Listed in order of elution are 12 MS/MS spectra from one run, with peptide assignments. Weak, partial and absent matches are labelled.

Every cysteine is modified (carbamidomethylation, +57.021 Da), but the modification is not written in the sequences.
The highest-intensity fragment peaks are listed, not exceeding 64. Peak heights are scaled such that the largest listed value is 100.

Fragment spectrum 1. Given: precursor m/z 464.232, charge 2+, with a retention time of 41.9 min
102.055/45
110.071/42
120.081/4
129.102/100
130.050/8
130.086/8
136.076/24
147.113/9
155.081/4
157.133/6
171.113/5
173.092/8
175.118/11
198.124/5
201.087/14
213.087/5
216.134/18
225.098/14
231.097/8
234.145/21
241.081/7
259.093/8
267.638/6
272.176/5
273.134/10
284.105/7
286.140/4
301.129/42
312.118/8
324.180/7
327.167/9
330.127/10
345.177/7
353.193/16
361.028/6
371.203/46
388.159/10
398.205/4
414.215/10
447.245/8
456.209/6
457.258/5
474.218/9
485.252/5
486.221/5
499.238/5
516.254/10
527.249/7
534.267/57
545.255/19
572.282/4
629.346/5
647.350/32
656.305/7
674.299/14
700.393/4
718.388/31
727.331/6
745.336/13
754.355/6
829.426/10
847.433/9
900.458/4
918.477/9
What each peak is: none made
Peptide call: unidentified

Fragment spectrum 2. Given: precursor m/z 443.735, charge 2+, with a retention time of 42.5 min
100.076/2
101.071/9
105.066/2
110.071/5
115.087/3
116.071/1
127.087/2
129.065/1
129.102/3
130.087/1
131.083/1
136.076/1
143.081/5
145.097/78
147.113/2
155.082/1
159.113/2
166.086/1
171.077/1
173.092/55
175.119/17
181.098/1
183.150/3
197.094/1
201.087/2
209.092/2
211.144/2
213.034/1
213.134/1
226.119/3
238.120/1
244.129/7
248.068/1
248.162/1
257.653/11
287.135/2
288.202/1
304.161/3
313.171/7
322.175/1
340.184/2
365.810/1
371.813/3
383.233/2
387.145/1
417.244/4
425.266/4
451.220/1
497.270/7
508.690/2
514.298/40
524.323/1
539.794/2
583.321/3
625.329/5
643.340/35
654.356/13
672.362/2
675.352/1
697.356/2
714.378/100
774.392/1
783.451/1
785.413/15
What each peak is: none made
Peptide call: unknown

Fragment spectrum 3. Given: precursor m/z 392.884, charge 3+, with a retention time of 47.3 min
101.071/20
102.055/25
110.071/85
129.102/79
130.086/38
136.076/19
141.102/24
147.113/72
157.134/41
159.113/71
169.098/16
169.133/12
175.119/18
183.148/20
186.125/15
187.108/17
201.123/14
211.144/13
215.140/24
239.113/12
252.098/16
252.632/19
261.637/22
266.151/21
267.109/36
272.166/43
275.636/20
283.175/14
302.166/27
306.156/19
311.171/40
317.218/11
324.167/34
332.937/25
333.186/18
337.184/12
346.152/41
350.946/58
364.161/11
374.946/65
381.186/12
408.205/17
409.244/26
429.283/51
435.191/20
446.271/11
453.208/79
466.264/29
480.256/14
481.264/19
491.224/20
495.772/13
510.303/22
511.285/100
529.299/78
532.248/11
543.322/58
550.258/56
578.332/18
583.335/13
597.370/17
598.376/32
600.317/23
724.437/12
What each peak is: none made
Peptide call: none found

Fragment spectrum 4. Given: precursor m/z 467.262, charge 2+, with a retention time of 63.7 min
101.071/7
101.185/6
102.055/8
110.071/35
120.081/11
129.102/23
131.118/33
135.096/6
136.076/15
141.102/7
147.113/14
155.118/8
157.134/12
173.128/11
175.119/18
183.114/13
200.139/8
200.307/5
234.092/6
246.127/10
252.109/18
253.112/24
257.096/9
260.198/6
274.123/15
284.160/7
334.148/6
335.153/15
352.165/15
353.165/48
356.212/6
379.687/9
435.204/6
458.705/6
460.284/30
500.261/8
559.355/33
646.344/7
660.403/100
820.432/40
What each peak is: y6 (660.40), y7 (820.43), y5 (559.36), y4 (460.28), y1 (175.12), b2 (274.12), a2 (246.13)
Peptide call: LCTVATLR, probability 95%

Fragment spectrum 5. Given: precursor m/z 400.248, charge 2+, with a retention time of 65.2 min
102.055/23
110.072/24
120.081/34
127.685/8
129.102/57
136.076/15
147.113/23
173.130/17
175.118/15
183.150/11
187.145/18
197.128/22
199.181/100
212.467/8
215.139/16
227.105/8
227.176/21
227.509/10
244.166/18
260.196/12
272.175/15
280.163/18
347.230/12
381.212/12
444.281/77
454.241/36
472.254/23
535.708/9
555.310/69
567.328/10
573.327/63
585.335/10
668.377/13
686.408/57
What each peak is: a2 (199.18), y4 (444.28), y5-H2O (555.31), y5 (573.33), y1-H2O (129.10), y6 (686.41), immonium E (102.06), y1 (147.11), b2 (227.18), y2 (244.17)
Peptide call: LIEISPK, probability 90%

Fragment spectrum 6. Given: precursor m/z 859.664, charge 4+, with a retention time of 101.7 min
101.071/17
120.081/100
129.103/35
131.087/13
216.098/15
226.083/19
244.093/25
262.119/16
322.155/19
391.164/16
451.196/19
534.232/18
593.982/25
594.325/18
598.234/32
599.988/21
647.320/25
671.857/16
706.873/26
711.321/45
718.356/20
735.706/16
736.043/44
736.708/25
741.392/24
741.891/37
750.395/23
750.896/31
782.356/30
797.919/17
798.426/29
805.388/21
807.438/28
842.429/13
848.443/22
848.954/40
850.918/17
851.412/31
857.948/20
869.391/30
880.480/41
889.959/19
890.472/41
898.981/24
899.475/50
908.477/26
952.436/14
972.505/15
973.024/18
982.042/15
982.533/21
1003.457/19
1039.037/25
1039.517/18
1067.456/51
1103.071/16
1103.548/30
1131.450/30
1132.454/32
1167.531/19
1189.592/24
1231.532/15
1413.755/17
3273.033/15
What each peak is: none made
Peptide call: unassigned

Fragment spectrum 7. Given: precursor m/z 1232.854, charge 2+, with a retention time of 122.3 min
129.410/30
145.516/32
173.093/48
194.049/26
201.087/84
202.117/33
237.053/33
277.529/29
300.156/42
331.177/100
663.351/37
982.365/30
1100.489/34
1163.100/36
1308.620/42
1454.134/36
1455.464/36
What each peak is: none made
Peptide call: unassigned

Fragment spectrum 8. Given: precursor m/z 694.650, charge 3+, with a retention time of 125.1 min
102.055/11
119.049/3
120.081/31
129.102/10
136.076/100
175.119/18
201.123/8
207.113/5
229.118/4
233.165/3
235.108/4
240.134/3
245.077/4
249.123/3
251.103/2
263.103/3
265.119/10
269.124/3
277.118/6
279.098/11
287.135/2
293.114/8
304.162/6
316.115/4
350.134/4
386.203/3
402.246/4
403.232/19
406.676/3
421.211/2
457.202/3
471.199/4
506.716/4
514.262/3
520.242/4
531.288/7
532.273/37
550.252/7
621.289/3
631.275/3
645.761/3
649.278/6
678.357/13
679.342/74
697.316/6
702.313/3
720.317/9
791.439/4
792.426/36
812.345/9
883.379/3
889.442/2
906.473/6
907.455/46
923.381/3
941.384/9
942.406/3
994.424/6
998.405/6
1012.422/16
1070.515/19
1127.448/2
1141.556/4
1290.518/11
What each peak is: none made
Peptide call: unidentified

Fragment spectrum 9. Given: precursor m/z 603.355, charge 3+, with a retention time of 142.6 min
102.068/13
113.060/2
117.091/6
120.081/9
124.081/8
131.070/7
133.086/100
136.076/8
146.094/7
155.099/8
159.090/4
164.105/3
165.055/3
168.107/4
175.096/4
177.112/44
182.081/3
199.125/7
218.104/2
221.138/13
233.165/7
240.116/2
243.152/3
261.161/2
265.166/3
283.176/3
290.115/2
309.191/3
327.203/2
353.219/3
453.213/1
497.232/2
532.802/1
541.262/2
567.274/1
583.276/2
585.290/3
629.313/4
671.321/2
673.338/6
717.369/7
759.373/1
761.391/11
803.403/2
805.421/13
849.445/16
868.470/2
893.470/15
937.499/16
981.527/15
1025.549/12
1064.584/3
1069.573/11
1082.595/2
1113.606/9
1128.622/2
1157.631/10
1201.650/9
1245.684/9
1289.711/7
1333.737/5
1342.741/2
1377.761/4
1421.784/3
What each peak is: none made
Peptide call: no peptide assigned

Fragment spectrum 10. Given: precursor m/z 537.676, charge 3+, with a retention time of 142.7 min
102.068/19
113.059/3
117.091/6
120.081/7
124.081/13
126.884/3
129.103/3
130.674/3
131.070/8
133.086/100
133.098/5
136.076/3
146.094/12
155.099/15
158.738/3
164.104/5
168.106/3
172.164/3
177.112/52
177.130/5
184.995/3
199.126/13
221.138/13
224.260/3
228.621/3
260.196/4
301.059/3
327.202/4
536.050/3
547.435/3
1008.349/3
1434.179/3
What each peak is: none made
Peptide call: unassigned

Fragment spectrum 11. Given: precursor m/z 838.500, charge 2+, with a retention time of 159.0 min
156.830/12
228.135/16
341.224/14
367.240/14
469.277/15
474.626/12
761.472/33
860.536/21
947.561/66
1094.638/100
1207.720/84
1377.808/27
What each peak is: y10 (1094.64), y11 (1207.72), y9 (947.56), y7 (761.47), y8 (860.54), b3 (228.14), b6 (469.28)
Peptide call: GVAAGLLFSVGLFAVVR, probability 90%

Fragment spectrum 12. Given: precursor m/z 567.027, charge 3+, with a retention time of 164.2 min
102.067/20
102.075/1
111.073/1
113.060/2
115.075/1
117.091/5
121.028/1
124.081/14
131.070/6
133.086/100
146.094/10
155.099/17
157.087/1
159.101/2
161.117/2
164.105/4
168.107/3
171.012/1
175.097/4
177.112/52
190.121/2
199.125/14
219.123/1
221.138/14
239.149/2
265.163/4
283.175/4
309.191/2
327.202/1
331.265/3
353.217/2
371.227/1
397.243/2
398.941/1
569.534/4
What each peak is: none made
Peptide call: unassigned

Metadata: The sample comes from Saccharomyces cerevisiae. Sample details: material: mitochondria. Proteins were digested with trypsin. The instrument in this experiment was Orbitrap Exploris 480.